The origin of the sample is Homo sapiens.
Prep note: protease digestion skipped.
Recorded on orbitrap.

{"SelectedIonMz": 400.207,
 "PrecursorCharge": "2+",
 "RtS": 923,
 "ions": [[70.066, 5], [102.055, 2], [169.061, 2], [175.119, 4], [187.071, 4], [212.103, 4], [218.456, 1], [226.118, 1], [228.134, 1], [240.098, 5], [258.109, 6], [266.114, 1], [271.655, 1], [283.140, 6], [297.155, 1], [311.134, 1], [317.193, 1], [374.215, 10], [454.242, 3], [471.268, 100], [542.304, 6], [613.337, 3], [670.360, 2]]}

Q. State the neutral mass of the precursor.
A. Result 798.399 Da; calc: (m/z − 1.00728) × 2.

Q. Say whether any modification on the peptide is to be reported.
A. Negative.

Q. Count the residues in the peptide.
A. 9 amino acid residues.

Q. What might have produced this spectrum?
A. EGAAPGAAR (0.99)

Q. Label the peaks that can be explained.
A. 471.268 = y5; 374.215 = y4; 542.304 = y6; 258.109 = b3; 70.066 = immonium P; 240.098 = b3-H2O; 187.071 = b2; 175.119 = y1; 613.337 = y7; 454.242 = y5-NH3; 102.055 = a1; 169.061 = b2-H2O; 670.360 = y8; 297.155 = int GAAP; 271.655 = y6++; 317.193 = y3; 226.118 = int APG; 311.134 = b4-H2O

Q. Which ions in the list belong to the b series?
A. b2 and b3.

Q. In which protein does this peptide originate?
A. SHC-transforming protein 1 (SHC1, P29353), residues 370 to 378.